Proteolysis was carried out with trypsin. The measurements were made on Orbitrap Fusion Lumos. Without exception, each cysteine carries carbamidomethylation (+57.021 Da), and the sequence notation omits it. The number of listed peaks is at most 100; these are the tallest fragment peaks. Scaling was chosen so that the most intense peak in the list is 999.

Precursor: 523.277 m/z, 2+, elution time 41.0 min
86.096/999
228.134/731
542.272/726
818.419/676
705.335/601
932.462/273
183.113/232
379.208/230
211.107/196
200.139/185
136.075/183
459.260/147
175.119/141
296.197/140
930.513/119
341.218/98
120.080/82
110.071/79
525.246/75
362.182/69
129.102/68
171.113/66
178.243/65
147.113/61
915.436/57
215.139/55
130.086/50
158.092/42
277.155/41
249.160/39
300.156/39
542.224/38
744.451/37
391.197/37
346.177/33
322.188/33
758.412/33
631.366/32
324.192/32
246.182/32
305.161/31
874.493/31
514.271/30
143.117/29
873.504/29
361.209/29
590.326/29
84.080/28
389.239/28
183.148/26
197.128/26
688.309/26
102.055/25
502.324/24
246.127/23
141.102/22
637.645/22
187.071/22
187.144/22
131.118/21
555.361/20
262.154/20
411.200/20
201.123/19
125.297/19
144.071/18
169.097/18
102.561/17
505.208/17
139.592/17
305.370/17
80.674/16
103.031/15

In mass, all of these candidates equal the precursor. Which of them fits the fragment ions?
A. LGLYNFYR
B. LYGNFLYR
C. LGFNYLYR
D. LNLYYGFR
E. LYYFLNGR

(D)

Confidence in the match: almost certain, 99%
Fragment ions:
y1 175.119
y2 322.188
y3 379.208
y4 542.272
y5 705.335
y6 818.419
y7 932.462
b2 228.134
b3 341.218
y1-NH3 158.092
y2-NH3 305.161
y3-NH3 362.182
y4-NH3 525.246
y5-NH3 688.309
y7-NH3 915.436
b2-NH3 211.107
b3-NH3 324.192
a2 200.139
precursor-H2O 2+ 514.271
int LY-CO 249.160
int LY 277.155
int NLY 391.197
Imm-L/I 86.096
Imm-F 120.080
Imm-Y 136.075